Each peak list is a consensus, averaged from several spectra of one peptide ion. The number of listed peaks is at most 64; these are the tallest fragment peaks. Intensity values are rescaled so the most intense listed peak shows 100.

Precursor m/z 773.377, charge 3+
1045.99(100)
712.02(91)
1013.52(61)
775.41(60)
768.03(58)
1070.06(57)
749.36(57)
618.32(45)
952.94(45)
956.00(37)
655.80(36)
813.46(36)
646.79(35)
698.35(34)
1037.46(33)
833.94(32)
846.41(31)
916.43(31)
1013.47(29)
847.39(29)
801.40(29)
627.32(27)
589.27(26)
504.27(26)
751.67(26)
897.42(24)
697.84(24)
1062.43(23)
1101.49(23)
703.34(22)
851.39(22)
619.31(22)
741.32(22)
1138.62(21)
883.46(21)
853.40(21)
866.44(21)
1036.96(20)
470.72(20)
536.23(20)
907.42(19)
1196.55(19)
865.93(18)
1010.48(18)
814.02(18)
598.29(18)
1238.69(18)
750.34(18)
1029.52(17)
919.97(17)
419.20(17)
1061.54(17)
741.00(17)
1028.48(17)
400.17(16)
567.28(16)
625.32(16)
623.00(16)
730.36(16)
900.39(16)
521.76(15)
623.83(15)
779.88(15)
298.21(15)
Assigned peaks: 504.27 [y4] | 589.27 [b10-H2O^2] | 598.29 [b10^2] | 618.32 [y5] | 619.31 [y5 iso1] | 627.32 [b5] | 646.79 [b11-NH3^2] | 697.84 [y12^2] | 698.35 [y12^2 iso1] | 703.34 [b12-NH3^2] | 749.36 [y6] | 846.41 [y14^2] | 907.42 [b7-NH3] | 952.94 [y16^2] | 1036.96 [y17-H2O^2] | 1037.46 [y17-NH3^2] | 1045.99 [y17^2] | 1101.49 [y18-NH3^2]
Candidates, best first:
- VQWNVC[+57.0215]HALSNLFMNDTLR (high)
Modified residues: carbamidomethylation on C6
Elemental formula: C101H156N30O29S2
Calculated monoisotopic mass: 2317.1096 Da
Bonds covered: 8 of 18
Stretches of unproven order: V1-Q2, N4-V5, C6-H7, A8-S10, N11-F13, D16-R19

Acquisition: Species sampled: Zea mays. Fragmentation technique: CID.